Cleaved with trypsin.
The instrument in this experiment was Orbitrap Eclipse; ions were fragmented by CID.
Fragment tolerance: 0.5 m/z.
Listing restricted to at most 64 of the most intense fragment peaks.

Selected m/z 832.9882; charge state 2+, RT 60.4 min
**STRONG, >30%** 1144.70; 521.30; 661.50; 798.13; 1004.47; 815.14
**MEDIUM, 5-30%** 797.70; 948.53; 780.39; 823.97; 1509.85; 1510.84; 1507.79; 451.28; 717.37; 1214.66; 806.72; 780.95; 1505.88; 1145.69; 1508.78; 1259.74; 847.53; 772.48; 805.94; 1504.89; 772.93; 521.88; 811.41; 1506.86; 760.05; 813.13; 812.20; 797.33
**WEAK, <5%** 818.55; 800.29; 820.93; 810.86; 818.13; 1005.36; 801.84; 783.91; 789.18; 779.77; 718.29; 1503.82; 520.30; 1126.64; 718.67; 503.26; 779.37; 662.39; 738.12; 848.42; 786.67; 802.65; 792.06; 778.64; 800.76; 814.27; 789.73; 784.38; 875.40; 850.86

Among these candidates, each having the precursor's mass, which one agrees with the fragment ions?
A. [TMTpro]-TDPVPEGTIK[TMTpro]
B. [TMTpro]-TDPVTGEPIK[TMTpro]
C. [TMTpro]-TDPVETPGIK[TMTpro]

Candidate B, [TMTpro]-TDPVTGEPIK[TMTpro]. Ion matches (b and y): 8 for A, 12 for B and 8 for C.

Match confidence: firm
Fragment annotation: y1 +K[TMTpro] = 451.28, y3 +PI = 661.50, y5 +GE = 847.53, y6 +T = 948.53, y8 +PV = 1144.70, y9 +D = 1259.74, b2 +[TMTpro]-TD = 521.30, b4 +PV = 717.37, b5 +T = 818.55, b6 +G = 875.40, b7 +E = 1004.47, b9 +PI = 1214.66, y4-H2O = 772.48, y8-H2O = 1126.64, b2-H2O = 503.26, p-H2O²⁺ = 823.97, y3 M+1 = 662.39, b4 M+1 = 718.29, y5 M+1 = 848.42, b7 M+1 = 1005.36, y8 M+1 = 1145.69